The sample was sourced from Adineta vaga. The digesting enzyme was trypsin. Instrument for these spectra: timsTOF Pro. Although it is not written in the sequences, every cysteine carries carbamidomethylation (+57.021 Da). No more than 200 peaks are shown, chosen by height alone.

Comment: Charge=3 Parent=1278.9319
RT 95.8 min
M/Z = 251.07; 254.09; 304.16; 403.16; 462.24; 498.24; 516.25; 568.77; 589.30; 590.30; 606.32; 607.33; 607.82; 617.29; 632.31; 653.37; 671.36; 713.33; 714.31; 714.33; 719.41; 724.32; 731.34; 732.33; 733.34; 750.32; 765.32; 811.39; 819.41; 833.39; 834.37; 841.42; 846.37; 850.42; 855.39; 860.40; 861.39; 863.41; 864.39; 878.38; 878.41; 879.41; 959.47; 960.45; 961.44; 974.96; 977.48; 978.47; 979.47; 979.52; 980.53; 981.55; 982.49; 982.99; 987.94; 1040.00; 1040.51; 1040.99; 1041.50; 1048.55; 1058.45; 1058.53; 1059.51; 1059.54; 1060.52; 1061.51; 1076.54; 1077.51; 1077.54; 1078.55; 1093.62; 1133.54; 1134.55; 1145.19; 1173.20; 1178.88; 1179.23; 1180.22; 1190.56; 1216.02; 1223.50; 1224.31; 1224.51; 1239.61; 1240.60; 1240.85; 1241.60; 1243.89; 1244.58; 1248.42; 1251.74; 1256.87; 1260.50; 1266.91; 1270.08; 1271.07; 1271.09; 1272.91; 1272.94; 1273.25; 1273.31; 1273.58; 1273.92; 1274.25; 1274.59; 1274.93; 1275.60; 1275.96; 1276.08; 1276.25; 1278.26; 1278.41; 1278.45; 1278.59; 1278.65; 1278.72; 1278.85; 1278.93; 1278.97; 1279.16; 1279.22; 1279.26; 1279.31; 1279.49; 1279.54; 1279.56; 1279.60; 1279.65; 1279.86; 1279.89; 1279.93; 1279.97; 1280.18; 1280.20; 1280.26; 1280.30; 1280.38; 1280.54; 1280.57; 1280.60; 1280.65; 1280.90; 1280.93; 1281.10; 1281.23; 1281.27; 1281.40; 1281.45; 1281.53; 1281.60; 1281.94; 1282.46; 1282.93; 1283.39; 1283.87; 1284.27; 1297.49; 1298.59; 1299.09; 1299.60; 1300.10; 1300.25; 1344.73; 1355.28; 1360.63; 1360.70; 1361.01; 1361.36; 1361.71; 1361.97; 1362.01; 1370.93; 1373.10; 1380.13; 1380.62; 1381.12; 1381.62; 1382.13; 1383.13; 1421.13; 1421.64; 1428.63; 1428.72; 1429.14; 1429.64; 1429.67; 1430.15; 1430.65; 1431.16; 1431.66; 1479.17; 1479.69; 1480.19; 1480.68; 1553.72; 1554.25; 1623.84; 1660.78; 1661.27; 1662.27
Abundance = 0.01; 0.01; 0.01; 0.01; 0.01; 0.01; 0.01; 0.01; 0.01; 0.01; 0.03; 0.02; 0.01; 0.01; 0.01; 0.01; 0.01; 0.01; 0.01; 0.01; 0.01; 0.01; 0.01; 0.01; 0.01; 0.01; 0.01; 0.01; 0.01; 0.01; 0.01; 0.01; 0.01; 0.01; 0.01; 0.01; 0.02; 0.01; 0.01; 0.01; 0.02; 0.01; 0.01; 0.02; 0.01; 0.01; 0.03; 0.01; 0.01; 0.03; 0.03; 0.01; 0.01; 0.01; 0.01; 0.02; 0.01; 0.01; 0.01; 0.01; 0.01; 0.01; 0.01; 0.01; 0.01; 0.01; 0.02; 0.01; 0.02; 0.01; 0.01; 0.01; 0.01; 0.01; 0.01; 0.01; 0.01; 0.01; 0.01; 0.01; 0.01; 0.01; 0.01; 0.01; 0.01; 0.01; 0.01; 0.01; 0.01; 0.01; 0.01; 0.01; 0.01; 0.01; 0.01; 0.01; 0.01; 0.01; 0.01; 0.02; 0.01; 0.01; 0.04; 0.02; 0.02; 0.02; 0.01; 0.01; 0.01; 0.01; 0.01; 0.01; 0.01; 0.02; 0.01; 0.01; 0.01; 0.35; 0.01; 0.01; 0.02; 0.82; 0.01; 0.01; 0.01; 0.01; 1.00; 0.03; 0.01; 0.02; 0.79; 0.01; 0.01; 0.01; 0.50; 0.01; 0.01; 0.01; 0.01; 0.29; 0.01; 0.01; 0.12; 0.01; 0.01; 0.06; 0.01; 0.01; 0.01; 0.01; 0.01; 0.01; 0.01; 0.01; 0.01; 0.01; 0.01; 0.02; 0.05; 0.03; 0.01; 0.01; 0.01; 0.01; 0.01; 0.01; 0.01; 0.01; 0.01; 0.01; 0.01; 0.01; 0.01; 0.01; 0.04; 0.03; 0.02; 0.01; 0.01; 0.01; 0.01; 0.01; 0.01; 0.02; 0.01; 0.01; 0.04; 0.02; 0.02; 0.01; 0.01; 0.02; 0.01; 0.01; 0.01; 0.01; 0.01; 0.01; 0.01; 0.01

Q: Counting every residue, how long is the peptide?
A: 31 residues.

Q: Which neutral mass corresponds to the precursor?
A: Subtract 1.00728 from the m/z and multiply the result by 3: 3833.774 Da.

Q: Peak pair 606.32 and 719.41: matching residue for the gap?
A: Spacing 113.09 -> leucine or isoleucine (L/I), residue mass 113.08.

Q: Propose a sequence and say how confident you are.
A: WDTITNFVVYGCNWDYCNHPSLIPYLPNTFK (prob. 98%)

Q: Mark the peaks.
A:
606.32	y5
719.41	y6
979.52	y8
982.49	y16 2+
1040.00	y17 2+
1270.08	y20 2+
1298.59	y21 2+
1380.13	y22 2+
1429.67	y23 2+
1479.17	y24 2+
403.16	b3
516.25	b4
617.29	b5
731.34	b6
878.41	b7
977.48	b8
1076.54	b9
1239.61	b10
1223.50	b19 2+
1428.63	b23 2+
589.30	y5-NH3
1623.84	y14-NH3
1421.13	y23-NH3 2+
498.24	b4-H2O
713.33	b6-H2O
714.31	b6-NH3
860.40	b7-H2O
861.39	b7-NH3
959.47	b8-H2O
960.45	b8-NH3
1058.53	b9-H2O
1059.51	b9-NH3
850.42	a7
1272.91	precursor-H2O 3+
1273.25	precursor-NH3 3+
1278.93	precursor 3+
462.24	TNFV internal
590.30	y5-NH3 isotope
607.33	y5 isotope
879.41	b7 isotope
978.47	b8 isotope
979.47	b8 2nd isotope
982.99	y16 2+ isotope
1040.51	y17 2+ isotope
1059.54	b9-H2O isotope
1060.52	b9-NH3 isotope
1077.54	b9 isotope
1240.60	b10 isotope
1241.60	b10 2nd isotope
1273.58	precursor-NH3 3+ isotope
1273.92	precursor-NH3 3+ 2nd isotope
1274.25	precursor-NH3 3+ 3rd isotope
1299.09	y21 2+ isotope
1299.60	y21 2+ 2nd isotope
1300.10	y21 2+ 3rd isotope

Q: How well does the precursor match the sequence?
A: The calculated m/z comes out at 1278.9288, for an error of +2.4 ppm.